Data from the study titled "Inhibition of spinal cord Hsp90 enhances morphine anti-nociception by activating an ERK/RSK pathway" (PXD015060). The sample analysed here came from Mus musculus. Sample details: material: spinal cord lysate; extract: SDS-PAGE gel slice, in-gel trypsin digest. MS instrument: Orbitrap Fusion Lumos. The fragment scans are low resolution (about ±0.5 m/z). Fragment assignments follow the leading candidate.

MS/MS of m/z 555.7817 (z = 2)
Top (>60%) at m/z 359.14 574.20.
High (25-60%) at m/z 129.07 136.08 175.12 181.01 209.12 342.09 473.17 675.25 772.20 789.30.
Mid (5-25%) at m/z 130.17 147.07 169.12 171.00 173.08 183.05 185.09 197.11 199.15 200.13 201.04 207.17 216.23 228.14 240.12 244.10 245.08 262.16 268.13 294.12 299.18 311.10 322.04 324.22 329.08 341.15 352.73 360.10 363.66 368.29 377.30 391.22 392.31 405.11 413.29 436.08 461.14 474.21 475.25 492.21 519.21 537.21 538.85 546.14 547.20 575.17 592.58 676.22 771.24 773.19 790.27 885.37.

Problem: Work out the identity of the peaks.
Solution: y1 +R = 175.12, y2 +S = 262.16, y3 +P = 359.14, y4 +N = 473.17, y5 +T = 574.20, y6 +T = 675.25, y7 +N = 789.30, b2 +[Gln->pyro-Glu]-QP = 209.12, b3 +L = 322.04, b4 +N = 436.08, b5 +T = 537.21, y2-H2O = 244.10, y3-H2O = 341.15, y3-NH3 = 342.09, y8-NH3 = 885.37, b5-H2O = 519.21, a2 = 181.01, a3 = 294.12, y3 13C = 360.10, y5 13C = 575.17, y6 13C = 676.22, y7 13C = 790.27

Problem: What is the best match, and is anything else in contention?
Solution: [Gln->pyro-Glu]-QPLNTTNPSR
Posterior probability: 99%

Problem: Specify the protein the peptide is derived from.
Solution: Microtubule-associated protein 1S (Map1s, Q8C052), residues 767 to 776.

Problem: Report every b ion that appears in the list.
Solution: b2, b3, b4 and b5.

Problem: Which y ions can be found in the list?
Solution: y1, y2, y3, y4, y5, y6 and y7.